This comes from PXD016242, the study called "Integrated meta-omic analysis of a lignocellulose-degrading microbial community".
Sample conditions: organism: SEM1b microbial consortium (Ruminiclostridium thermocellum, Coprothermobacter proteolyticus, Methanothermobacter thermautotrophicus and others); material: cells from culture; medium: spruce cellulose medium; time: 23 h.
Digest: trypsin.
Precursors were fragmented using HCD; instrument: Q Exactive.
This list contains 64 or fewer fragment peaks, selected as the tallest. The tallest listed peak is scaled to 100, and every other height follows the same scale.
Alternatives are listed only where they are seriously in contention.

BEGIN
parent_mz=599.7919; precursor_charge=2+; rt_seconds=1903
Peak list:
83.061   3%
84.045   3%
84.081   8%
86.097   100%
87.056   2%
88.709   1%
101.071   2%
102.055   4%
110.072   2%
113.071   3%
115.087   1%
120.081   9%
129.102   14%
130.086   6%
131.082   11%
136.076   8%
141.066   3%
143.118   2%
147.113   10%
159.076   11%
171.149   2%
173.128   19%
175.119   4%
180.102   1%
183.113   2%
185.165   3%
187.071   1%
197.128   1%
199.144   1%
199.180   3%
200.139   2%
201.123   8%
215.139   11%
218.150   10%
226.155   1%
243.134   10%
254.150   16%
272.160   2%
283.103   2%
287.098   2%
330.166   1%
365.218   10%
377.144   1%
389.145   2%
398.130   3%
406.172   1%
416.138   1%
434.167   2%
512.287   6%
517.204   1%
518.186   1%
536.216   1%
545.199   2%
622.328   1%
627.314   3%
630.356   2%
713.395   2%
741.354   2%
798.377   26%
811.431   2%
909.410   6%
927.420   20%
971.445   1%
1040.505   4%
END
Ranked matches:
* ASLEGNDFFAK, probability 99%
Mods: none | Molecular formula: C54H79N13O18 | Monoisotopic mass: 1197.5666 Da | Explained intensity: 79% | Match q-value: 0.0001 | From protein: NADH dehydrogenase (Quinone) (Cthe_0341, A3DCA0) | Taxon: Acetivibrio thermocellus | Observed mass: 1197.569 Da
Peak labels: 147.113 y1 | 218.150 y2 | 365.218 y3 | 512.287 y4 | 627.314 y5 | 741.354 y6 | 798.377 y7 | 927.420 y8 | 1040.505 y9 | 159.076 b2 | 272.160 b3 | 129.102 y1-H2O | 130.086 y1-NH3 | 200.139 y2-H2O | 201.123 y2-NH3 | 909.410 y8-H2O | 141.066 b2-H2O | 254.150 b3-H2O | 131.082 a2 | 187.071 internal-EG | 215.139 internal-LE-CO | 243.134 internal-LE | 287.098 internal-GND | 330.166 internal-SLE | 377.144 internal-NDF | 416.138 internal-EGND | 434.167 internal-GNDF | 84.045 immonium E-H2O | 84.081 immonium K-NH3 | 86.097 immonium L/I | 87.056 immonium N | 102.055 immonium E | 120.081 immonium F